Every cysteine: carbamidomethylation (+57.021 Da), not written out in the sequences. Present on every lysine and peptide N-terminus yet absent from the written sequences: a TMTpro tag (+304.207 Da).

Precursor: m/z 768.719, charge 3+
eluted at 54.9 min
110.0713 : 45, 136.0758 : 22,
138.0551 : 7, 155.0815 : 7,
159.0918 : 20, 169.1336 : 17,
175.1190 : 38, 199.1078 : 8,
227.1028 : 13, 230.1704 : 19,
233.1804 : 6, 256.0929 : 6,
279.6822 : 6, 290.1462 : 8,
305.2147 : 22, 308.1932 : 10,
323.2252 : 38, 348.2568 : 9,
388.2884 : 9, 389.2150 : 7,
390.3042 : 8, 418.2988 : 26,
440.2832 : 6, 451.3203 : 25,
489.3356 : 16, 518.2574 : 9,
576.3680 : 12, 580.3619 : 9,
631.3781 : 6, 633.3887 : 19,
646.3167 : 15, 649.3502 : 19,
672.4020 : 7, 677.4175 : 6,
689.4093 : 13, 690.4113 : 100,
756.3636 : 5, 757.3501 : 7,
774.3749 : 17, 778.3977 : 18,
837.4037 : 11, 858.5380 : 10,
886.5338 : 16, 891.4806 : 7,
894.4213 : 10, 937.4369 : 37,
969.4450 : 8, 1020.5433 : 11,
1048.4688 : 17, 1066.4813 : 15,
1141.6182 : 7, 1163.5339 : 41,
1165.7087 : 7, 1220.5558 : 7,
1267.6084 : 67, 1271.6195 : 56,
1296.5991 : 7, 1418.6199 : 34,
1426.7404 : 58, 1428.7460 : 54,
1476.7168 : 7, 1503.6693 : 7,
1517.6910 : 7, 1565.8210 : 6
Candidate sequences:
* LASGGPVDT(-h2o)GPEYQQEVDR | 0.60
* LASGGPVD(-h2o)TGPEYQQEVDR | 0.25
These differ only in where the modification sits.
Organism: Rattus norvegicus
Marked peaks (top candidate): 136.0758: imm(Y), 155.0815: internal-GP, 175.1190: y1, 199.1078: internal-PE-CO, 227.1028: internal-PE, 256.0929: internal-DT(-h2o)G, 290.1462: y2, 305.2147: whole tag, 389.2150: y3, 390.3042: a1, 418.2988: b1, 489.3356: b2, 518.2574: y4, 576.3680: b3, 633.3887: b4, 646.3167: y5, 672.4020: b5-H2O, 690.4113: b5, 756.3636: y6-H2O, 757.3501: y6-NH3, 774.3749: y6, 858.5380: a7, 886.5338: b7, 937.4369: y7, 1048.4688: y8-H2O, 1066.4813: y8, 1141.6182: b10, 1163.5339: y9, 1220.5558: y10, 1418.6199: y12, 1517.6910: y13

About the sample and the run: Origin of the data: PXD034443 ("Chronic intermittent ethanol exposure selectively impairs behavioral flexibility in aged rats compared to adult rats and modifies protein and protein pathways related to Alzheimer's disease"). The sample originates from Rattus norvegicus. Sample conditions: material: hippocampus; time: young adult (8 weeks old at start); tmt mix: ethanol gavage and water gavage rats; fraction: 13. The digestion used trypsin. The spectra were recorded on Q Exactive HF.